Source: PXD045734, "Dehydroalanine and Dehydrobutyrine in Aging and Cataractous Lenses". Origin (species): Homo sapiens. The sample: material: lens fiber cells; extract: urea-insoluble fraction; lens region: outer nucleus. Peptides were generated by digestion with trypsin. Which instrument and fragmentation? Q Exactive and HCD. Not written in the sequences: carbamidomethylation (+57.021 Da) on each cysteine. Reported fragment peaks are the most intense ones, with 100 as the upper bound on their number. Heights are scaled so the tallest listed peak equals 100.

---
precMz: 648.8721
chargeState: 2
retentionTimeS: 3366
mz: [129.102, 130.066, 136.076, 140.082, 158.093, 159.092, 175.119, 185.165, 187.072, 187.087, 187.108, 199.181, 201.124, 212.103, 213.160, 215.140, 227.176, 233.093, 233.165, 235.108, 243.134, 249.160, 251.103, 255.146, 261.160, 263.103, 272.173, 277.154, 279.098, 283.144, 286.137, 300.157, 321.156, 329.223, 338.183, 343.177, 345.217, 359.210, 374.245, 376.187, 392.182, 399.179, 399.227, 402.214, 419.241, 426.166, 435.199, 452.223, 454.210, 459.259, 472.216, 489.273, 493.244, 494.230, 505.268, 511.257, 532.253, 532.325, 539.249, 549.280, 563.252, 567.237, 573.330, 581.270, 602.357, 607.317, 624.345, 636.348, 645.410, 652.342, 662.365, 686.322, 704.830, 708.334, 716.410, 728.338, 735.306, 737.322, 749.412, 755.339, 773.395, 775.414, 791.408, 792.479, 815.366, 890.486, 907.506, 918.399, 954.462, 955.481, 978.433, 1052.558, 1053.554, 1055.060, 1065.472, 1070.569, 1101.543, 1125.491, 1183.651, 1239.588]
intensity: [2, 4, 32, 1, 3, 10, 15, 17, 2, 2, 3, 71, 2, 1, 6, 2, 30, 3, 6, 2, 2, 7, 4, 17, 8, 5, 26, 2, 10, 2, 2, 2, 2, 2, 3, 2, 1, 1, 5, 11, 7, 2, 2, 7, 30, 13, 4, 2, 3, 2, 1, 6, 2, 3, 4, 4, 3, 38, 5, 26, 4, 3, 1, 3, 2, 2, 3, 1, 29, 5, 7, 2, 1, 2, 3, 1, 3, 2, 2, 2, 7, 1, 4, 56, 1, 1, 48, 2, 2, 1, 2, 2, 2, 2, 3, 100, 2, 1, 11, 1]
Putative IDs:
  LLYDFLLFPR: firm, 99%
Modified residues: none
Calculated mass: 1295.7278 Da
Precursor error: +1.4 ppm
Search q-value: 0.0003
Protein: Lens fiber major intrinsic protein (MIP, P30301)
Position in protein: 217-226
Termini: one end was not made by the enzyme
Residues the ladder does not order: none
Matched peaks:
- 136.076: imm. Y
- 158.093: y1-NH3
- 175.119: y1
- 199.181: a2
- 227.176: b2
- 233.165: internal-FL-CO
- 235.108: internal-DF-CO
- 249.160: internal-LY-CO
- 251.103: internal-YD-CO
- 255.146: y2-NH3
- 261.160: internal-FL
- 263.103: internal-DF
- 272.173: y2
- 277.154: internal-LY
- 279.098: internal-YD
- 374.245: internal-FLL
- 376.187: internal-DFL
- 392.182: internal-LYD
- 402.214: y3-NH3
- 419.241: y3
- 426.166: internal-YDF
- 489.273: internal-DFLL
- 505.268: b4
- 532.325: y4
- 539.249: internal-LYDF
- 624.345: a5
- 645.410: y5
- 652.342: b5
- 792.479: y6
- 890.486: y7-NH3
- 907.506: y7
- 1052.558: y8-H2O
- 1053.554: y8-H2O 13C
- 1070.569: y8
- 1183.651: y9